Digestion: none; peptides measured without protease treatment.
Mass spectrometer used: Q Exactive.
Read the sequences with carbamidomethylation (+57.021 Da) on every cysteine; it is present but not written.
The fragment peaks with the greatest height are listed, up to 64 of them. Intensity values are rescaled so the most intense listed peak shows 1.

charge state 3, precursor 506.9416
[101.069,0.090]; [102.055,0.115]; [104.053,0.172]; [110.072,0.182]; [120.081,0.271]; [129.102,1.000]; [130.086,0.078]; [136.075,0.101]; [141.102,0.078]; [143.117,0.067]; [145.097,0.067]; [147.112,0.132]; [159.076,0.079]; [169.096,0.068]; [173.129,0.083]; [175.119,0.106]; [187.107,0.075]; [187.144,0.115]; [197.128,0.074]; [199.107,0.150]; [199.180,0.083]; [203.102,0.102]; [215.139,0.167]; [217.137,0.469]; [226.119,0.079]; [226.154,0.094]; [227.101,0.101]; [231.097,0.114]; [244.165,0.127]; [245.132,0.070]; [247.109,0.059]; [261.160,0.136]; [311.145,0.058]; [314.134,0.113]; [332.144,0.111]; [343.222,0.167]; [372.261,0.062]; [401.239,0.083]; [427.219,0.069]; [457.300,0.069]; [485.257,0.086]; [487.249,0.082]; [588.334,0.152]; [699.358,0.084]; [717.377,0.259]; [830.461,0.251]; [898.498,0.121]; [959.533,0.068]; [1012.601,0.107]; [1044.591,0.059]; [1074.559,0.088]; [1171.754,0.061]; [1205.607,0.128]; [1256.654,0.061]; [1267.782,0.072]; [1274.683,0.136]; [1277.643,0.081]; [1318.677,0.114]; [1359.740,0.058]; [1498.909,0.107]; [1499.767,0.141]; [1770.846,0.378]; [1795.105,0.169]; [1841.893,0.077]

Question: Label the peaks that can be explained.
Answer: 147.112 is y(1) +K, 244.165 is y(2) +P, 372.261 is y(3) +K, 588.334 is y(5) +TD, 717.377 is y(6) +E, 830.461 is y(7) +I, 1044.591 is y(9) +TI, 1274.683 is y(11) +TE, 245.132 is b(2) +MI, 129.102 is y(1)-H2O, 130.086 is y(1)-NH3, 226.154 is y(2)-H2O, 217.137 is a(2), 314.134 is internal TET-H2O, 332.144 is internal TET, 102.055 is immonium E, 104.053 is immonium M

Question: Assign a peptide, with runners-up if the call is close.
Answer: MITETIIETDKPK (firm)

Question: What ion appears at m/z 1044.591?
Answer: The ion y(9) gives the peak at m/z 1044.591; it corresponds to the last 9 residues (TIIETDKPK), charge 1+.

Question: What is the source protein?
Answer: Coatomer subunit delta (Arcn1, Q5XJY5), residues 199 to 211.